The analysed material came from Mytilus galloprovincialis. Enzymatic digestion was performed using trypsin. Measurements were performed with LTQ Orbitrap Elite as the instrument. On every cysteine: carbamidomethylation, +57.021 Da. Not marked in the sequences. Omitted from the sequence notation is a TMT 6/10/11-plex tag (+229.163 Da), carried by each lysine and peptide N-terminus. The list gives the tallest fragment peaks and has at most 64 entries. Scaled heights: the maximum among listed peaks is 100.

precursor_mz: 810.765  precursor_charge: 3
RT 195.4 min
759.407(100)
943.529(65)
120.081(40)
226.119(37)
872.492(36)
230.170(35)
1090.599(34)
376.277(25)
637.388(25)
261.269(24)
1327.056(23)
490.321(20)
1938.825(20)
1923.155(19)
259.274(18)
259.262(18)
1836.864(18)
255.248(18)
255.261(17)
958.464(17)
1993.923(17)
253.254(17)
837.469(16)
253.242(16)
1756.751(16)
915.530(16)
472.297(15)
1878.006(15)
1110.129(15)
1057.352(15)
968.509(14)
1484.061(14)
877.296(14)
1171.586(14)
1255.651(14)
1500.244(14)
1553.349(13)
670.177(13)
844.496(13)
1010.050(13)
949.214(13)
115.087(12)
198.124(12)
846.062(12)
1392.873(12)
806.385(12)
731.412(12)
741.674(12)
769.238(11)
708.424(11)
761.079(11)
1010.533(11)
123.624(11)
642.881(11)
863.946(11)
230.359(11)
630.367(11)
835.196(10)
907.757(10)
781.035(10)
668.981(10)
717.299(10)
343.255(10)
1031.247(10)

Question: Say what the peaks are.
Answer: 759.41 is b5 | 943.53 is b7 | 120.08 is imm F | 872.49 is b6 | 230.17 is tag ion | 1090.60 is b8 | 376.28 is y1 | 637.39 is y3 | 490.32 is y2 | 837.47 is y5 | 915.53 is a7 | 472.30 is b2 | 968.51 is y6 | 844.50 is a6 | 731.41 is a5 | 708.42 is y4 | 630.37 is b4 | 343.26 is b1

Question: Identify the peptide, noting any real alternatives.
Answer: {"LETGELAFPQFMEAFNK": "firm"}

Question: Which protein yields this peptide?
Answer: Acyl-CoA dehydrogenase family member 10 (MGAL_10B017474, A0A8B6GBP5), residues 87 to 103; the same sequence is also encoded elsewhere (other genes: 1).

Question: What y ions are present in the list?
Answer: y1, y2, y3, y4, y5 and y6.

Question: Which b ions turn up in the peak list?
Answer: b1, b2, b4, b5, b6, b7 and b8.

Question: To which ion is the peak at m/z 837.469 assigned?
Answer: The peak at m/z 837.469 is the ion y5, which here means the last 5 residues (EAFNK), charge 1+.